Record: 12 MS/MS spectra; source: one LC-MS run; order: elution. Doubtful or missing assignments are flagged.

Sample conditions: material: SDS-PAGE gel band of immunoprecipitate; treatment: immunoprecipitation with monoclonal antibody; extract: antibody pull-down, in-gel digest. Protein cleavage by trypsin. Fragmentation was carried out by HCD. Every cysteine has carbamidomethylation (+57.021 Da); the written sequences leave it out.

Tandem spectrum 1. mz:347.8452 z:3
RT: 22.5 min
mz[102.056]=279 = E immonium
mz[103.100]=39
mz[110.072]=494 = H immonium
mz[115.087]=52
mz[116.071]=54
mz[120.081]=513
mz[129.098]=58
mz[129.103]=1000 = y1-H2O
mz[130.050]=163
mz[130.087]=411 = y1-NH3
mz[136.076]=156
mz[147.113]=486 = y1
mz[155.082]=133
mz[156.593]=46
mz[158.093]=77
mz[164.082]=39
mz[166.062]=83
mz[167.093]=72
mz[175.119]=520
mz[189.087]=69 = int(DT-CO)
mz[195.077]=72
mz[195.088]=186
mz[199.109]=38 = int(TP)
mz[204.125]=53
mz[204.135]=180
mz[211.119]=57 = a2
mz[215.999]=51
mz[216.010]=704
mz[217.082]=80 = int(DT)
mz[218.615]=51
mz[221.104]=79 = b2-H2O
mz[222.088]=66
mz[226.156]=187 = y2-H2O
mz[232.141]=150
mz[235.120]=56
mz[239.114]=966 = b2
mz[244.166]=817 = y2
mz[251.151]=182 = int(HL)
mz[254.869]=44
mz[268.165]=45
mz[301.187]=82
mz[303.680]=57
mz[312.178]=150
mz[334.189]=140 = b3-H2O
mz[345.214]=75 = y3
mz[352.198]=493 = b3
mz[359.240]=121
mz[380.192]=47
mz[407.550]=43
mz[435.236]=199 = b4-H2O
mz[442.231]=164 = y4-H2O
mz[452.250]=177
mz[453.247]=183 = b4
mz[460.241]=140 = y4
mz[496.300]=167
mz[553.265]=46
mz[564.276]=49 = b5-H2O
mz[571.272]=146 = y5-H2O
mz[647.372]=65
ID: THLTEDTPK - 99%
Mods: none | Matched intensity: 59% | Bond coverage: 7 of 8 | Species: Homo sapiens

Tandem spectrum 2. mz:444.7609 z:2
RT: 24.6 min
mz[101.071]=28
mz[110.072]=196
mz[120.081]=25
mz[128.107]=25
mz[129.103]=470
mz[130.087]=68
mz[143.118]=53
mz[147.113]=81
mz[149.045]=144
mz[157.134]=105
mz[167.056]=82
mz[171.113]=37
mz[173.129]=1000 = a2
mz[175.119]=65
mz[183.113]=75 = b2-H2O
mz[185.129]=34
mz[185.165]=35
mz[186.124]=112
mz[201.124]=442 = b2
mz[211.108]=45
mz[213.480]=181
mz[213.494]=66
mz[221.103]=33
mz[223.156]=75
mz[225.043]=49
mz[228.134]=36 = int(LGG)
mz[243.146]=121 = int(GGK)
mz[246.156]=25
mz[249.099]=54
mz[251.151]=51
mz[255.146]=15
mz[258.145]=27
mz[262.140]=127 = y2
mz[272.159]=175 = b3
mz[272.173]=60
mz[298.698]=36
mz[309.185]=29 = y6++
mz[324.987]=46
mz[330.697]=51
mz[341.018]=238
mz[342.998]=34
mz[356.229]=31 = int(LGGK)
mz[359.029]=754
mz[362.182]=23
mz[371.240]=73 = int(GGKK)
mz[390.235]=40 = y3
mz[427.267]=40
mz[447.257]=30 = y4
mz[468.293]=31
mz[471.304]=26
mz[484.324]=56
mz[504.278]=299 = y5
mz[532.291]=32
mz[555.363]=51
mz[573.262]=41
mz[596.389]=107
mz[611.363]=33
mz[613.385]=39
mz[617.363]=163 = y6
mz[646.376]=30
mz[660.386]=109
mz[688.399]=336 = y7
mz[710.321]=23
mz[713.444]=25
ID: SLALGGKKD - 99%
Mods: none | Matched intensity: 42% | Bond coverage: 6 of 8 | Species: Homo sapiens

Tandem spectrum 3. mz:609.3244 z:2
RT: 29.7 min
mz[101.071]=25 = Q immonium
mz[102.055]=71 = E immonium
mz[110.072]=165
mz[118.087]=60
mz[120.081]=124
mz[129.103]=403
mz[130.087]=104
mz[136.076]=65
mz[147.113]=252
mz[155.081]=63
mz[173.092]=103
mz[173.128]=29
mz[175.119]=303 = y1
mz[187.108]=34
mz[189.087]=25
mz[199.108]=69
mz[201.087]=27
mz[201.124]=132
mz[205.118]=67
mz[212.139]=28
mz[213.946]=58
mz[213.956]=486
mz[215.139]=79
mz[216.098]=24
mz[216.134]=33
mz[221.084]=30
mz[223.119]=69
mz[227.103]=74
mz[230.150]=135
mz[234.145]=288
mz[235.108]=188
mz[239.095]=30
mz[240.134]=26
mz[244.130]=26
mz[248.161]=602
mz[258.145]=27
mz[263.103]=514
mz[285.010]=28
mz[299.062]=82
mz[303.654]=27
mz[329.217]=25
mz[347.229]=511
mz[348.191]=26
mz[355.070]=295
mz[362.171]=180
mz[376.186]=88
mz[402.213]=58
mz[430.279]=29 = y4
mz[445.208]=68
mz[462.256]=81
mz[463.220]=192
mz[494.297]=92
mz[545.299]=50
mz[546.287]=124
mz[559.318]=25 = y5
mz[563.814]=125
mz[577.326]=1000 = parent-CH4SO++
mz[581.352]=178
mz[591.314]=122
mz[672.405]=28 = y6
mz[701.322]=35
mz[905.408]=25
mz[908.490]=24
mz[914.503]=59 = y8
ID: M[Oxidation]RNQLELAAR - 90%
Mods: oxidation on M1 | Matched intensity: 18% | Bond coverage: 5 of 9 | Species: Homo sapiens

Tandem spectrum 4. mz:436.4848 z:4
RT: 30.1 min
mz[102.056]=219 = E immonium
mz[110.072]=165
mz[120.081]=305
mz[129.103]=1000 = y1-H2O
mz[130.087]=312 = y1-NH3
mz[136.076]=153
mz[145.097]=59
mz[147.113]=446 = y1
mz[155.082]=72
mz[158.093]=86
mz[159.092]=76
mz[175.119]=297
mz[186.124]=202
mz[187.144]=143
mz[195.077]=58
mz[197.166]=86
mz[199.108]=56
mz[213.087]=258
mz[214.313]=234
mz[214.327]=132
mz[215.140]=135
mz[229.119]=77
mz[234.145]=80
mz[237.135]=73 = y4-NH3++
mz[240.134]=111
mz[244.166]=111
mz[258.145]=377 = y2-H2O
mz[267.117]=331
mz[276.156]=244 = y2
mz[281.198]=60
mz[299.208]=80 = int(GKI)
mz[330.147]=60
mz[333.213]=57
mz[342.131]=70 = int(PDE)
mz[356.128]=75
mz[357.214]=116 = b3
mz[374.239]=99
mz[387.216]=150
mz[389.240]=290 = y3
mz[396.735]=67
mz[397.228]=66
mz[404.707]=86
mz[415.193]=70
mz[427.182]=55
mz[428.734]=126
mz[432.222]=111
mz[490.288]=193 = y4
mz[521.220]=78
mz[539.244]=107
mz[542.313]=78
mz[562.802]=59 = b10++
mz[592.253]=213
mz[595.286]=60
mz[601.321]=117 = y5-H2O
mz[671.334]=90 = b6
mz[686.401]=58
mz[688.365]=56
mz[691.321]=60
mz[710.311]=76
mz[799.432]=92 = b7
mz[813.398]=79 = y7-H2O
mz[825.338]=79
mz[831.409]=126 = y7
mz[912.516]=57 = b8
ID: KIDQEGKIPDETLEK - 99%
Mods: none | Matched intensity: 44% | Bond coverage: 9 of 14 | Species: Homo sapiens

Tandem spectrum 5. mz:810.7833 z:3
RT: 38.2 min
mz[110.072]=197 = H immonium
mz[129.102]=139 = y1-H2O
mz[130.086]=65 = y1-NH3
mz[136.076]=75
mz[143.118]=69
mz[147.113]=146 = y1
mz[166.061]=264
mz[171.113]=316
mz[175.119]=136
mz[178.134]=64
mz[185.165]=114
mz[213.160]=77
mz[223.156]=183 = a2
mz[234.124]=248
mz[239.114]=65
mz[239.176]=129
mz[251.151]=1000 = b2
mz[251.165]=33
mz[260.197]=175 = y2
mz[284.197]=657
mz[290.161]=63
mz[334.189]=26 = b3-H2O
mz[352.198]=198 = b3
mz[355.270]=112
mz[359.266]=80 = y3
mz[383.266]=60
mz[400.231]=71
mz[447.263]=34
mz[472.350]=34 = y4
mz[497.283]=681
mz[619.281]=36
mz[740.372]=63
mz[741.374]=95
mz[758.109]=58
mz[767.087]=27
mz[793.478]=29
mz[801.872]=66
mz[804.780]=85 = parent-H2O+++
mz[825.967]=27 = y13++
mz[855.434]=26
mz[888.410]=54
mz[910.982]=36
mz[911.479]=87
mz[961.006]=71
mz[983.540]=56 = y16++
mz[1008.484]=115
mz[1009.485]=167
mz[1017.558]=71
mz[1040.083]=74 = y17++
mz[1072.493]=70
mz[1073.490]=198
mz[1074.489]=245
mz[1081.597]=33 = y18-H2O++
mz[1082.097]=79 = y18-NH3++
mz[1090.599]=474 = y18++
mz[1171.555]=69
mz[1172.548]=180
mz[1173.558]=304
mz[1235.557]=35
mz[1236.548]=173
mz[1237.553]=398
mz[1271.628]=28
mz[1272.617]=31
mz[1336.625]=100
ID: LHTLSVEHQREELKEELVLK - 90%
Mods: none | Matched intensity: 33% | Bond coverage: 8 of 19 | Species: Homo sapiens
Looks chimeric with: VALVYGQM[Oxidation]NEPPGAR (2+), giving b2 171.113, y1 175.119, b3 284.197, b4 383.266, y4 400.231, y5 497.283, y7 740.372, y10 1072.493, y11 1235.557

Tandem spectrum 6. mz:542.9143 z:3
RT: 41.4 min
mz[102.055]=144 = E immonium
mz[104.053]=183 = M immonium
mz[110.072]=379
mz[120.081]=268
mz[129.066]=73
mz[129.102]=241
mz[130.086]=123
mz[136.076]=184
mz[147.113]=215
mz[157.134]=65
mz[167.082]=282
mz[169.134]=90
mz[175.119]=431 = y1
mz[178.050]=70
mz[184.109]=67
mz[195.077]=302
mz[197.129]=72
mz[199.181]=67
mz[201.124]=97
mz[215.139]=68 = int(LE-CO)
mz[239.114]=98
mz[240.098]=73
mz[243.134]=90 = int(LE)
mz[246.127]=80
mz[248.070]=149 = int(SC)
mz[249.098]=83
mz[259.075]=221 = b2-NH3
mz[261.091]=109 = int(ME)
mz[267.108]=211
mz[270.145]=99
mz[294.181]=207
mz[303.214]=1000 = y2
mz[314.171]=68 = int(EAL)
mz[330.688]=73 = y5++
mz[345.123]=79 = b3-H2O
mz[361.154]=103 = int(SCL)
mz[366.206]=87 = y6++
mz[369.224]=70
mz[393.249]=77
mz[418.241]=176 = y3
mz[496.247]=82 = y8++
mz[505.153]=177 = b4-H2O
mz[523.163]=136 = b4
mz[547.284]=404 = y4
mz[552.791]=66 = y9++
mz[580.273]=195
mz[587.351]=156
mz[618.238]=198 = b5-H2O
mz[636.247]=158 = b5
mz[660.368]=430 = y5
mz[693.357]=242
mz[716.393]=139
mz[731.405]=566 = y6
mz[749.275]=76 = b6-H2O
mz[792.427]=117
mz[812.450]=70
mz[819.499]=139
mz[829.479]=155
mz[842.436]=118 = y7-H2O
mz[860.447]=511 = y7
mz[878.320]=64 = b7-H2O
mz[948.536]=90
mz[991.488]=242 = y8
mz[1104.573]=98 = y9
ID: QM[Oxidation]SCLMEALEDKR - 99%
Mods: oxidation on M2 | Matched intensity: 56% | Bond coverage: 9 of 12 | Species: Homo sapiens
Looks chimeric with: HELAEIVFK (2+), giving y1 147.113, b2 267.108, y2 294.181, y3 393.249, b5 580.273, b6 693.357, b7 792.427, y7 819.499, y8 948.536

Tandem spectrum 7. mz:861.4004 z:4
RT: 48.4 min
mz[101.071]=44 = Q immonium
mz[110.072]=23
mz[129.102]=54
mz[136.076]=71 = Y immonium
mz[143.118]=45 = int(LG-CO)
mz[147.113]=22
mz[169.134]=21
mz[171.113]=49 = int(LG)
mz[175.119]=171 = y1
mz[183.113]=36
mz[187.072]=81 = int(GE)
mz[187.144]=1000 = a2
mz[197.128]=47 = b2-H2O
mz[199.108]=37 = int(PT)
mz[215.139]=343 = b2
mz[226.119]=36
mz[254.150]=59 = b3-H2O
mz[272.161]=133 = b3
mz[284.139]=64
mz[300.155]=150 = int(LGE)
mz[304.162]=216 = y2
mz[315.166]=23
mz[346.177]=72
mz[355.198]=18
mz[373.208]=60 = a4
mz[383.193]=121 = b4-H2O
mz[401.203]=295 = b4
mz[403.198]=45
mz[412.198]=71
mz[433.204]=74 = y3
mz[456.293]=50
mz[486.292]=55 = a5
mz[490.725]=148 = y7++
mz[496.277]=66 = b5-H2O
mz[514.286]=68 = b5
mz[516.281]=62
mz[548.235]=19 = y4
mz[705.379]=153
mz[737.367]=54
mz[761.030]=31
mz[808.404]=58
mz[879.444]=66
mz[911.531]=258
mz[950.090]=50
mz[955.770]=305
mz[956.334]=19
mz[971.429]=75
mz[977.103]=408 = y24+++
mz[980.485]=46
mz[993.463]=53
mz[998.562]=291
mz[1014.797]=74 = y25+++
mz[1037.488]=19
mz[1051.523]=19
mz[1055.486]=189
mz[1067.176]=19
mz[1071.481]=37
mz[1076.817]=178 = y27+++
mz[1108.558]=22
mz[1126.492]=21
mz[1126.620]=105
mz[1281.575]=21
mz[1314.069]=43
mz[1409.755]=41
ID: TLGEIPTYGLAGNREEQEELM[Oxidation]DFERDEER - 90%
Mods: oxidation on M21 | Matched intensity: 61% | Bond coverage: 9 of 28 | Species: Homo sapiens

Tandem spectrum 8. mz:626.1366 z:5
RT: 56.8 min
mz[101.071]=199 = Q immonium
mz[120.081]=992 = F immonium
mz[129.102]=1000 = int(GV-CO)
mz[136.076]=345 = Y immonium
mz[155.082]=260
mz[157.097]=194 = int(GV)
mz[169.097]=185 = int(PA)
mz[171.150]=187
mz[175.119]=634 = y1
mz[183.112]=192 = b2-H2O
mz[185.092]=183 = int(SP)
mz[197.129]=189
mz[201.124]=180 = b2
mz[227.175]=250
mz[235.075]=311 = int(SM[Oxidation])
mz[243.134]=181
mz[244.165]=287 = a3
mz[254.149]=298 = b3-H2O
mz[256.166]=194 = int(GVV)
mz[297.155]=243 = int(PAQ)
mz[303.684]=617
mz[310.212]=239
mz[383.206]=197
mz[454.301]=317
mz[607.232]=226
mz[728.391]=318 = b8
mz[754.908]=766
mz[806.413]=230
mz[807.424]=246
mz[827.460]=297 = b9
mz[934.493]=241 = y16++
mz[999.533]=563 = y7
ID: ISALQSAGVVVSM[Oxidation]SPAQLGTTIYKEFEKR - 60%

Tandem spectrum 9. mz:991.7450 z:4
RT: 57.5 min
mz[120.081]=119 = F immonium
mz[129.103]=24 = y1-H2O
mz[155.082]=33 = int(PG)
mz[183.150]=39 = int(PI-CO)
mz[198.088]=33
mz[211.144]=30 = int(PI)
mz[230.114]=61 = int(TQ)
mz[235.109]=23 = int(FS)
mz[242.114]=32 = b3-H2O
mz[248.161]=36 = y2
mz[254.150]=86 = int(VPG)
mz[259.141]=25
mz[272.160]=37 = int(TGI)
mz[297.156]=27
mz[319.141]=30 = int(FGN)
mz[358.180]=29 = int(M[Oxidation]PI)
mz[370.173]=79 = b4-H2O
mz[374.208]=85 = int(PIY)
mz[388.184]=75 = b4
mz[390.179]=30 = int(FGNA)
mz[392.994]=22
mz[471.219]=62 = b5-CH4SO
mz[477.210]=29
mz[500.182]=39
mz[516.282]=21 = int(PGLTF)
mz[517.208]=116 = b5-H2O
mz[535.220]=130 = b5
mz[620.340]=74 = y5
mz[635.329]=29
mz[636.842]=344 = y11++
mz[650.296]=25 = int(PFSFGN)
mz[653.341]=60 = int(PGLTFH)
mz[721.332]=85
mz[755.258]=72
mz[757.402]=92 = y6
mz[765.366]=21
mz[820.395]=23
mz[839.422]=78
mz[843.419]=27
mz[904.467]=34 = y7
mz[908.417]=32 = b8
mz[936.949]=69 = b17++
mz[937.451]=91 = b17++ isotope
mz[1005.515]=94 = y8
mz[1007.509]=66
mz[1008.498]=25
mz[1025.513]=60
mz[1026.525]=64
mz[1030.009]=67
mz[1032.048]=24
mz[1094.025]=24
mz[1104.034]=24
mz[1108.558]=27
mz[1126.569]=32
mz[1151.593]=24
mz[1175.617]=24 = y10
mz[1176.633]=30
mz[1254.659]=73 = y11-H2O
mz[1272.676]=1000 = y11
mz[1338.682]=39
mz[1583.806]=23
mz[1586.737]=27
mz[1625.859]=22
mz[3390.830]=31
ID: TGTQM[Oxidation]PIYVTGITNHQNPFSFGNAVPGLTFHWSVTK - 90%
Mods: oxidation on M5 | Matched intensity: 74% | Bond coverage: 11 of 35 | Species: Homo sapiens

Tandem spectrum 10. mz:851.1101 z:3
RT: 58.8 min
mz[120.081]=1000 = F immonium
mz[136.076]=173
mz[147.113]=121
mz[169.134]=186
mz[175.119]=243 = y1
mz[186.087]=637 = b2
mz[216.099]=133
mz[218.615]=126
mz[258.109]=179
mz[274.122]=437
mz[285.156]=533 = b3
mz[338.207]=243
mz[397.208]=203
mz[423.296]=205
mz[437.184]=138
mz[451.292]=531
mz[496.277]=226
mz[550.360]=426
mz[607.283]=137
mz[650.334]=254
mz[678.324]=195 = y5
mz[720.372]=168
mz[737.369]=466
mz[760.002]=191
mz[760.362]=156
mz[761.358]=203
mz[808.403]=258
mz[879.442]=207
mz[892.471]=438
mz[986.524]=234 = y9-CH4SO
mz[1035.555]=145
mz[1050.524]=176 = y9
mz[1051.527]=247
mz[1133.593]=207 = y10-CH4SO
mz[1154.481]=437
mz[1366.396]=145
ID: GQVVGFISQEPVLFGTTIM[Oxidation]ENIR - 90%
Mods: oxidation on M19 | Matched intensity: 32% | Bond coverage: 5 of 22 | Species: Homo sapiens
Looks chimeric with: LCYVALDFEQEMATAASSSSLEK (3+), giving y1 147.113, b2 274.122, b3 437.184, y6 650.334, b6 720.372, y7 737.369, y8 808.403, y9 879.442, y11 1051.527

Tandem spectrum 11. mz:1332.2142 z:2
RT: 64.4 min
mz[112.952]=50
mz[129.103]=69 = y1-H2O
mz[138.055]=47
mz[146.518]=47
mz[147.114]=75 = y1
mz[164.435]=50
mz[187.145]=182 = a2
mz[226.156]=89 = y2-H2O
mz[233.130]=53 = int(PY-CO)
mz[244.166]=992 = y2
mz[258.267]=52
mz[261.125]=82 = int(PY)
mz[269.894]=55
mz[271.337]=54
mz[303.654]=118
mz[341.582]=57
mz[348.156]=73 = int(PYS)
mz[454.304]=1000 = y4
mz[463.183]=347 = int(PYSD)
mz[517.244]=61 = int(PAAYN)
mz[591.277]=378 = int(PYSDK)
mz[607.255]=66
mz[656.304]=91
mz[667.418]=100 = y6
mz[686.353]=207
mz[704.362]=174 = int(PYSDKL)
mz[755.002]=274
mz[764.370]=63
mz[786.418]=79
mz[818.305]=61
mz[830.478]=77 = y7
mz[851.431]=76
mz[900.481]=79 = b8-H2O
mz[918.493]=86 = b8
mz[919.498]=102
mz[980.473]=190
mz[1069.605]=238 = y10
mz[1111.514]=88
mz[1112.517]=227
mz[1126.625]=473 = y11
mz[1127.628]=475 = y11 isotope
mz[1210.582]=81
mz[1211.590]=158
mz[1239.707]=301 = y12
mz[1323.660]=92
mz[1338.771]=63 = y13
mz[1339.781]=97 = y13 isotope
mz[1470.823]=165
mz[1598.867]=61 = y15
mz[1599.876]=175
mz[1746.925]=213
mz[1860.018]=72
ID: TIPYSDKLFEMVLGPAAYNVPLPK - 90%
Mods: none | Matched intensity: 65% | Bond coverage: 11 of 23 | Species: Homo sapiens

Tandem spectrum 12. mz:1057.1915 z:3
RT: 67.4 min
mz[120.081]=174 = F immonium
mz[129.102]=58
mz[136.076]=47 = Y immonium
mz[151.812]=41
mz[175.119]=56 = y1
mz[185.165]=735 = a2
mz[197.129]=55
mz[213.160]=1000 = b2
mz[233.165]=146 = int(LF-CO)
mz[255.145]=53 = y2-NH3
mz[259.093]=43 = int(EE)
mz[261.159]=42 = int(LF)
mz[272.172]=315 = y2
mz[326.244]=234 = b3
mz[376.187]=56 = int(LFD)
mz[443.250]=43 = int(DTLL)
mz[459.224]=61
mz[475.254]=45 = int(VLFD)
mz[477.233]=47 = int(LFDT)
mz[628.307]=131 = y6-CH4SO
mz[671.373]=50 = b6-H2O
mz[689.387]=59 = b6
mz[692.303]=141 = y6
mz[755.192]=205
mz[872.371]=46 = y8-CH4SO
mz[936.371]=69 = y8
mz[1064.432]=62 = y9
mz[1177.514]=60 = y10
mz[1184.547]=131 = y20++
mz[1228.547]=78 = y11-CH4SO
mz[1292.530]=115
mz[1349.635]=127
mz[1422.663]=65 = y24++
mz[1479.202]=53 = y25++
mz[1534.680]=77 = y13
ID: IVLFDTLLEEYSVLNKDIQEDSGM[Oxidation]EPR - 90%
Mods: oxidation on M24 | Matched intensity: 86% | Bond coverage: 11 of 26 | Species: Homo sapiens